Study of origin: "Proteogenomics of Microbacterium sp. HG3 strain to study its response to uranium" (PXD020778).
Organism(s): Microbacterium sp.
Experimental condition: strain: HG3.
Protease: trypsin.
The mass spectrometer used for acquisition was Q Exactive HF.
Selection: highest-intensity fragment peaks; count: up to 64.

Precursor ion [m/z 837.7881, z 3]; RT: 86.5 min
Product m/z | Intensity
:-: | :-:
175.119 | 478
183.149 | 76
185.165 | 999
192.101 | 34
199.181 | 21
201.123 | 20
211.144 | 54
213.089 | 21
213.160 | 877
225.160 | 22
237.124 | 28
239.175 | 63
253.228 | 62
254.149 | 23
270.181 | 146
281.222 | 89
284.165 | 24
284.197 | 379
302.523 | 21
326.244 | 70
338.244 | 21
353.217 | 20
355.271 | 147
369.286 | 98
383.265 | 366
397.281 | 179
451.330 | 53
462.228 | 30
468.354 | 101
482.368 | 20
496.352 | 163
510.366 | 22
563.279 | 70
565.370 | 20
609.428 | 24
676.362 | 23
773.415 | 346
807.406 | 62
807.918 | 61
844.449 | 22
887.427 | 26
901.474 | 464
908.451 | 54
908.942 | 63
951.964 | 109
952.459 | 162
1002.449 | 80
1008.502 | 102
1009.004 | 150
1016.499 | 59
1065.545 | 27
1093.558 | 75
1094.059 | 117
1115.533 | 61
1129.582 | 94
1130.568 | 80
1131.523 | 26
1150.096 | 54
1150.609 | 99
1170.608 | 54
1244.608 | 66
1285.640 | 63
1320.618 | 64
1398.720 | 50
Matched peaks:
| m/z | ion |
|---|---|
| 175.119 | y1 +R |
| 462.228 | y4 +TAD |
| 563.279 | y5 +T |
| 676.362 | y6 +L |
| 773.415 | y7 +P |
| 844.449 | y8 +A |
| 901.474 | y9 +G |
| 1016.499 | y10 +D |
| 1129.582 | y11 +L |
| 1244.608 | y12 +D |
| 807.406 | y16(2+) |
| 908.451 | y18(2+) +SD |
| 951.964 | y19(2+) +S |
| 1008.502 | y20(2+) +L |
| 1093.558 | y22(2+) +GL |
| 1150.096 | y23(2+) +L |
| 213.160 | b2 +IV |
| 326.244 | b3 +L |
| 383.265 | b4 +G |
| 496.352 | b5 +L |
| 609.428 | b6 +L |
| 185.165 | a2 |
| 355.271 | a4 |
| 468.354 | a5 |
| 183.149 | internal PL-CO |
| 201.123 | internal LS |
| 211.144 | internal PL |
| 270.181 | internal VLG |
| 284.197 | internal LGL |
| 397.281 | internal LGLL |
| 952.459 | y19(2+)+i |
| 1009.004 | y20(2+)+i |
| 1094.059 | y22(2+)+i |
Hits:
- IVLGLLSSDGGRVDLDGAPLTTADR (confidence 0.99)
Molecular formula: C107H183N31O38; Theoretical neutral mass: 2510.3340 Da; Precursor error: +3.4 ppm; Matched intensity: 81%; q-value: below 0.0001; Neutral mass: 2510.342 Da